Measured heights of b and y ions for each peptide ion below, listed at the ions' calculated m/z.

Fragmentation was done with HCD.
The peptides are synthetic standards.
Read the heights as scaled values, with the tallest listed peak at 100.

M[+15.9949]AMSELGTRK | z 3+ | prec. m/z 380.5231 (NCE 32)
147.113 | 7 [y1]
202.634 | 2 [y3(2+)]
219.080 | 13 [b2]
231.145 | 12 [y4(2+)]
287.687 | 15 [y5(2+)]
303.214 | 3 [y2]
350.120 | 8 [b3]
352.208 | 1 [y6(2+)]
395.725 | 9 [y7(2+)]
404.262 | 12 [y3]
437.152 | 2 [b4]
461.283 | 100 [y4]
496.763 | 2 [y9(2+)]
566.195 | 1 [b5]
574.367 | 27 [y5]
703.410 | 6 [y6]
790.442 | 15 [y7]

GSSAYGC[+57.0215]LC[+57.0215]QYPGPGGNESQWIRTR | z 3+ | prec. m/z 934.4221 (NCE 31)
145.061 | 4 [b2]
175.119 | 8 [y1]
216.638 | 1 [y3(2+)]
232.093 | 4 [b3]
273.180 | 1 [y4(2+)]
276.167 | 4 [y2]
303.130 | 11 [b4]
366.219 | 2 [y5(2+)]
466.193 | 5 [b5]
473.764 | 3 [y7(2+)]
523.215 | 1 [b6]
538.286 | 1 [y8(2+)]
595.307 | 1 [y9(2+)]
623.818 | 3 [y10(2+)]
652.329 | 3 [y11(2+)]
683.245 | 1 [b7]
700.855 | 10 [y12(2+)]
729.366 | 10 [y13(2+)]
777.892 | 100 [y14(2+)]
796.329 | 1 [b8]
859.424 | 26 [y15(2+)]
923.453 | 12 [y16(2+)]
946.522 | 3 [y7]
1003.469 | 29 [y17(2+)]
1060.010 | 16 [y18(2+)]
1140.026 | 8 [y19(2+)]
1168.537 | 41 [y20(2+)]
1250.068 | 16 [y21(2+)]
1285.587 | 3 [y22(2+)]
1554.777 | 2 [y14]

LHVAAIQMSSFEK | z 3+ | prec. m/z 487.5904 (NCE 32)
147.113 | 9 [y1]
246.650 | 1 [b5(2+)]
251.150 | 18 [b2]
276.155 | 11 [y2]
299.148 | 1 [y5(2+)]
303.192 | 3 [b6(2+)]
350.219 | 14 [b3]
364.668 | 1 [y6(2+)]
367.221 | 2 [b7(2+)]
421.256 | 16 [b4]
423.224 | 11 [y3]
428.697 | 1 [y7(2+)]
485.239 | 1 [y8(2+)]
492.293 | 100 [b5]
510.256 | 16 [y4]
597.288 | 45 [y5]
605.377 | 37 [b6]
728.328 | 52 [y6]
733.436 | 10 [b7]
856.387 | 8 [y7]
864.476 | 1 [b8]

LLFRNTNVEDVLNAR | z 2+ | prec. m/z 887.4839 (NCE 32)
175.119 | 26 [y1]
227.175 | 14 [b2]
246.156 | 8 [y2]
360.199 | 8 [y3]
473.283 | 7 [y4]
530.345 | 10 [b4]
544.298 | 2 [b9(2+)]
572.352 | 100 [y5]
601.812 | 16 [b10(2+)]
644.388 | 2 [b5]
651.346 | 2 [b11(2+)]
687.378 | 19 [y6]
700.866 | 3 [y12(2+)]
774.400 | 7 [y13(2+)]
800.428 | 3 [b14(2+)]
816.421 | 13 [y7]
830.942 | 2 [y14(2+)]
859.478 | 10 [b7]
915.489 | 7 [y8]
958.547 | 3 [b8]
1029.532 | 8 [y9]
1087.589 | 11 [b9]
1130.580 | 11 [y10]
1202.616 | 70 [b10]
1244.623 | 16 [y11]
1301.685 | 10 [b11]
1414.769 | 6 [b12]

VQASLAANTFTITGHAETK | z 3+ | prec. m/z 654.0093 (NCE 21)
147.113 | 2 [y1]
228.134 | 41 [b2]
248.160 | 4 [y2]
299.171 | 12 [b3]
377.203 | 1 [y3]
386.203 | 2 [b4]
448.240 | 1 [y4]
479.254 | 1 [y9(2+)]
499.287 | 3 [b5]
552.788 | 2 [y10(2+)]
570.325 | 1 [b6]
585.299 | 1 [y5]
603.312 | 1 [y11(2+)]
641.362 | 1 [b7]
642.321 | 7 [y6]
660.333 | 3 [y12(2+)]
695.852 | 11 [y13(2+)]
731.370 | 19 [y14(2+)]
743.368 | 5 [y7]
787.912 | 10 [y15(2+)]
831.428 | 27 [y16(2+)]
856.452 | 3 [y8]
856.934 | 2 [b17(2+)]
866.947 | 100 [y17(2+)]
930.976 | 3 [y18(2+)]
957.500 | 4 [y9]
1104.568 | 3 [y10]
1205.616 | 2 [y11]
1319.659 | 1 [y12]
1390.696 | 1 [y13]

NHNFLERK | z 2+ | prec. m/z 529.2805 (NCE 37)
147.113 | 10 [y1]
252.109 | 95 [b2]
303.214 | 17 [y2]
366.152 | 8 [b3]
432.257 | 7 [y3]
456.228 | 4 [b7(2+)]
472.259 | 26 [y7(2+)]
513.220 | 4 [b4]
545.341 | 20 [y4]
626.305 | 2 [b5]
692.409 | 45 [y5]
806.452 | 100 [y6]
943.511 | 3 [y7]

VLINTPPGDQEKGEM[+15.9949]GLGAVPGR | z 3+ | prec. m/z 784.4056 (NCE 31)
175.119 | 10 [y1]
213.160 | 38 [b2]
326.244 | 8 [b3]
329.193 | 28 [y3]
428.262 | 6 [y4]
440.287 | 4 [b4]
499.299 | 2 [y5]
541.334 | 6 [b5]
556.320 | 10 [y6]
722.864 | 4 [y14(2+)]
726.426 | 3 [y8]
808.888 | 3 [y16(2+)]
857.415 | 28 [y17(2+)]
873.461 | 12 [y9]
905.941 | 100 [y18(2+)]
956.465 | 12 [y19(2+)]
1002.504 | 5 [y10]
1013.487 | 11 [y20(2+)]
1059.525 | 5 [y11]
1060.538 | 3 [b21(2+)]
1070.029 | 7 [y21(2+)]

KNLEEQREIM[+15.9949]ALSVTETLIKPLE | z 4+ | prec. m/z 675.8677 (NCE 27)
148.060 | 100 [y1]
261.145 | 18 [y2]
356.734 | 5 [y6(2+)]
358.197 | 70 [y3]
486.292 | 29 [y4]
520.268 | 6 [b13(3+)]
522.303 | 11 [y9(2+)]
586.973 | 13 [b15(3+)]
599.376 | 55 [y5]
644.322 | 9 [b10(2+)]
663.670 | 13 [b17(3+)]
679.840 | 27 [b11(2+)]
712.460 | 18 [y6]
736.382 | 31 [b12(2+)]
779.898 | 31 [b13(2+)]
813.508 | 19 [y7]
829.433 | 30 [b14(2+)]
879.956 | 28 [b15(2+)]
944.478 | 18 [b16(2+)]
995.002 | 15 [b17(2+)]